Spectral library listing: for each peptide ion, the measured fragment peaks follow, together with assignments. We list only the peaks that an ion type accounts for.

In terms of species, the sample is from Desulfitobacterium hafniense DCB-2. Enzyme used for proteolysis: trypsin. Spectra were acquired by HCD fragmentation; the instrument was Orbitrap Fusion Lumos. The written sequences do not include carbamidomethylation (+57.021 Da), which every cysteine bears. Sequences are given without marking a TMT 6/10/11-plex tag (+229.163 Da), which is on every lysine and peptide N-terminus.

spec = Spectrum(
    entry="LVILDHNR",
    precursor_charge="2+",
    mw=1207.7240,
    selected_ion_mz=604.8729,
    peakList=[(920.584, 46, "b6"), (866.487, 127, "y7"), (783.522, 594, "b5"), (767.419, 91, "y6"), (668.495, 110, "b4"), (654.335, 63, "y5"), (637.310, 56, "y5-NH3"), (555.410, 230, "b3"), (541.252, 48, "y4"), (517.816, 44, "b7++"), (460.795, 38, "b6++"), (442.325, 331, "b2"), (426.223, 999, "y3"), (414.331, 49, "a2"), (409.196, 176, "y3-NH3"), (367.138, 41, "int(DHN)"), (343.256, 404, "b1"), (315.261, 188, "a1"), (289.163, 87, "y2"), (272.136, 97, "y2-NH3"), (253.095, 89, "int(DH)"), (252.111, 112, "int(HN)"), (230.171, 947, "tag ion"), (175.120, 303, "y1"), (158.093, 52, "y1-NH3"), (110.072, 692, "immonium H")]
)
Match probability: 0.99

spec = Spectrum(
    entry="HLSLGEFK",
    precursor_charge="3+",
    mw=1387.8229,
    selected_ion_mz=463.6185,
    peakList=[(909.529, 28, "y6"), (866.497, 33, "b6"), (838.503, 36, "a6"), (822.497, 61, "y5"), (737.455, 121, "b5"), (709.412, 500, "y4"), (691.401, 65, "y4-H2O"), (680.433, 51, "b4"), (662.423, 28, "b4-H2O"), (652.438, 27, "a4"), (652.391, 139, "y3"), (634.381, 50, "y3-H2O"), (567.349, 532, "b3"), (549.338, 302, "b3-H2O"), (539.354, 67, "a3"), (523.348, 632, "y2"), (480.316, 328, "b2"), (452.321, 67, "a2"), (376.278, 786, "y1"), (369.231, 53, "b5++"), (367.231, 999, "b1"), (359.251, 24, "y1-NH3"), (340.720, 19, "b4++"), (339.236, 156, "a1"), (331.715, 25, "b4-H2O++"), (284.178, 344, "b3++"), (275.173, 296, "b3-H2O++"), (240.662, 89, "b2++"), (230.171, 504, "tag ion"), (201.124, 44, "int(LS)"), (187.072, 61, "int(GE)"), (184.119, 83, "b1++"), (173.129, 100, "int(LS-CO)"), (171.114, 30, "int(LG)"), (159.077, 63, "int(GE-CO)"), (120.081, 263, "immonium F"), (110.072, 82, "immonium H"), (102.056, 72, "immonium E")]
)
Match probability: 0.99